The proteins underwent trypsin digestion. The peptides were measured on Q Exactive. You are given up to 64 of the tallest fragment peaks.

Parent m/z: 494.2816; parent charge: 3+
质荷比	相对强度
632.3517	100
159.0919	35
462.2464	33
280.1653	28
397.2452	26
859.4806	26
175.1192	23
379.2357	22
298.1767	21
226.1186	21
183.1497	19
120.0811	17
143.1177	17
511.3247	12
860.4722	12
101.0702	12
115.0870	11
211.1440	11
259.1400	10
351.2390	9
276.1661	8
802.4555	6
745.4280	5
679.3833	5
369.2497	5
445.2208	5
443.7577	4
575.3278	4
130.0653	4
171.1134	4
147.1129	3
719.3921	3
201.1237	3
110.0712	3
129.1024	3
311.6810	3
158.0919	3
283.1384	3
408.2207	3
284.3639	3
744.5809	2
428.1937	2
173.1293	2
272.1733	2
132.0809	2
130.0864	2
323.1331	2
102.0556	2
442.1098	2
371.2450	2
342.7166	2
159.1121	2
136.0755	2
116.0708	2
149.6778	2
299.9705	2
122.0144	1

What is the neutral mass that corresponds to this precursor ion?
1479.823 Da, found by subtracting 1.00728 from the m/z and multiplying the difference by 3.

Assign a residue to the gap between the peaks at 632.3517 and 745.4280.
The gap amounts to 113.0763; the matching residue is leucine or isoleucine (L/I) at residue mass 113.0841.

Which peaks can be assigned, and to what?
{"Imm-Q": 101.0702, "GI-CO internal": 143.1177, "y1-NH3": 158.0919, "Imm-W": 159.0919, "GI internal": 171.1134, "LS-CO internal": 173.1293, "y1": 175.1192, "a2": 183.1497, "LS internal": 201.1237, "b2": 211.1440, "PQ internal": 226.1186, "y2-NH3": 259.1400, "y2": 276.1661, "b3-H2O": 280.1653, "PQG internal": 283.1384, "b3": 298.1767, "a4": 369.2497, "b4-H2O": 379.2357, "b4": 397.2452, "y3-NH3": 445.2208, "y3": 462.2464, "y4": 575.3278, "y5": 632.3517, "b7": 679.3833, "y6": 745.4280, "y7": 802.4555, "y8": 859.4806}

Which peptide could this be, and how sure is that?
1. PLSVPQGGIGLWTR (confidence 99%)

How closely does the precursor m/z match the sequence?
Referenced to the computed m/z of 494.2805, the error is +2.1 ppm.

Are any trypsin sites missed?
Zero missed sites.